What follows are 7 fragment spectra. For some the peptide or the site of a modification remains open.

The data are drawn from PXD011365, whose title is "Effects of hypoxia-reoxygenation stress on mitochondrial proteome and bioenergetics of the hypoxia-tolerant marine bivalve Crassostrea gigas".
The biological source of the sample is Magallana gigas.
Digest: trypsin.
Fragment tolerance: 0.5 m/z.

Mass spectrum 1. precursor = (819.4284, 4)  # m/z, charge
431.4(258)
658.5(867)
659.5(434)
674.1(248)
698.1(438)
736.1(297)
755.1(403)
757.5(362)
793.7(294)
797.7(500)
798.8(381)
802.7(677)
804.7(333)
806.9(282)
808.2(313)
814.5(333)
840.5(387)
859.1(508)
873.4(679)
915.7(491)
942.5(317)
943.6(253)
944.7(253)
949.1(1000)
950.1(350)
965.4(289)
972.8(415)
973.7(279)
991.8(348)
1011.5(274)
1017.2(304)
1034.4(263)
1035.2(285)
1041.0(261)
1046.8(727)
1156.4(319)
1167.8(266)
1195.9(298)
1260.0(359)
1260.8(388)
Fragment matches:
- y3, 431.4
- y5, 658.5
- y6, 757.5
- y7, 814.5
- y9, 942.5
- y17^2, 965.4
- y5 13C, 659.5
Interpretation: ILDSNKNGEINFQELINFIEGAGVNLQQR selected as M+1 (90%)

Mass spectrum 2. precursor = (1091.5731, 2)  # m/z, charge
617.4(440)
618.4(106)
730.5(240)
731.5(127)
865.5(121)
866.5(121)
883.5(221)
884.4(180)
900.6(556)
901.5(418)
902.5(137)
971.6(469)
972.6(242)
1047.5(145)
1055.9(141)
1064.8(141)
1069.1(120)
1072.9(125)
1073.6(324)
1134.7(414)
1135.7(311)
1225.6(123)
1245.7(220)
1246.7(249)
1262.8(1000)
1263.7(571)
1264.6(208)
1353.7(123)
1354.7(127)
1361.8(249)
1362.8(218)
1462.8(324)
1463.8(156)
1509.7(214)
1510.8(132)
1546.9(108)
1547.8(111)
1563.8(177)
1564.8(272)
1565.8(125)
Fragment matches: none
Interpretation: unknown

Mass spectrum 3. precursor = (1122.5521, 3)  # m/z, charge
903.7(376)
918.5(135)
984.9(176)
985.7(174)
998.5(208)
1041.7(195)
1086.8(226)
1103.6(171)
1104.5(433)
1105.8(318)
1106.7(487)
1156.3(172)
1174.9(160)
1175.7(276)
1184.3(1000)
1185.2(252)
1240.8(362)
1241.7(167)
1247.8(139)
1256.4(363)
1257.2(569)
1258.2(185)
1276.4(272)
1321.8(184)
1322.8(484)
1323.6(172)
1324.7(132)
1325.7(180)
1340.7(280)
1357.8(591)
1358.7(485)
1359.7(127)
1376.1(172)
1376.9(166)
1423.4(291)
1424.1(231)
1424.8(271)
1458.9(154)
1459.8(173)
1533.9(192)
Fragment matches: none
Interpretation: no confident match

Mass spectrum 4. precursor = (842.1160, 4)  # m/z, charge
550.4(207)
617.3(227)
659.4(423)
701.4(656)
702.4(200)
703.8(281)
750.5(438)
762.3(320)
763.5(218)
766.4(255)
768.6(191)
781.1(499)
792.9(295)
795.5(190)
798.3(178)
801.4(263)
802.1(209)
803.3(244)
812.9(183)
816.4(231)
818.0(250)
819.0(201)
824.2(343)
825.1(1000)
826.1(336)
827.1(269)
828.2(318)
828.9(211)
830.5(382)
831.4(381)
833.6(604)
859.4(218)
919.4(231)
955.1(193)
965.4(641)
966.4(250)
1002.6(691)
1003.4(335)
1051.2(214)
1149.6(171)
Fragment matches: none
Interpretation: not identified

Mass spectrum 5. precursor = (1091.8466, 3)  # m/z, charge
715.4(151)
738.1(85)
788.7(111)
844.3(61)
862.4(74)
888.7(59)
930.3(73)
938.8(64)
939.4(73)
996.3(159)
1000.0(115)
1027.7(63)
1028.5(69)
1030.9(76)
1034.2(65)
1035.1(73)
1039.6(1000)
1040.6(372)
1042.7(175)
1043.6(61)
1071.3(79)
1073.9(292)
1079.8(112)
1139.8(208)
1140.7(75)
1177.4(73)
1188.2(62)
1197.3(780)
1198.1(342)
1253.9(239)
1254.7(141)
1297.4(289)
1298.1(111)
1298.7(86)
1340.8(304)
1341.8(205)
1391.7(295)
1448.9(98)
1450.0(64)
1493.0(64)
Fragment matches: none
Interpretation: no confident match

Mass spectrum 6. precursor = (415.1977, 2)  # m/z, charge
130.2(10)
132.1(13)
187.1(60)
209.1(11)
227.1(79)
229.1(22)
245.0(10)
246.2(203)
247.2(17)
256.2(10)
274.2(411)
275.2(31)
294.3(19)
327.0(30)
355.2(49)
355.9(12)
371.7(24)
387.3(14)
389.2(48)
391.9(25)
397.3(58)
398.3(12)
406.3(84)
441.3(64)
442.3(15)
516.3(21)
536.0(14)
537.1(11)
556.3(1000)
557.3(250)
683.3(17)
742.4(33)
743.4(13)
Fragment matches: none
Interpretation: unknown

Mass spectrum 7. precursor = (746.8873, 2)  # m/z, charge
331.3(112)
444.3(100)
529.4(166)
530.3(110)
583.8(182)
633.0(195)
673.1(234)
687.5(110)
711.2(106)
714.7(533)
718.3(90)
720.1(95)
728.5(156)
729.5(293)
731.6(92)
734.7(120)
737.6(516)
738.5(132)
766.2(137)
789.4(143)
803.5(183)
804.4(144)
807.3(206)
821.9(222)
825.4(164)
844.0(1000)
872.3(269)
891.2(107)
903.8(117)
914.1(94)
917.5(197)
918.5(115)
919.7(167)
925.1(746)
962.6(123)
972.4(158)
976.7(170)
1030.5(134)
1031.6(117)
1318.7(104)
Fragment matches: none
Interpretation: unassigned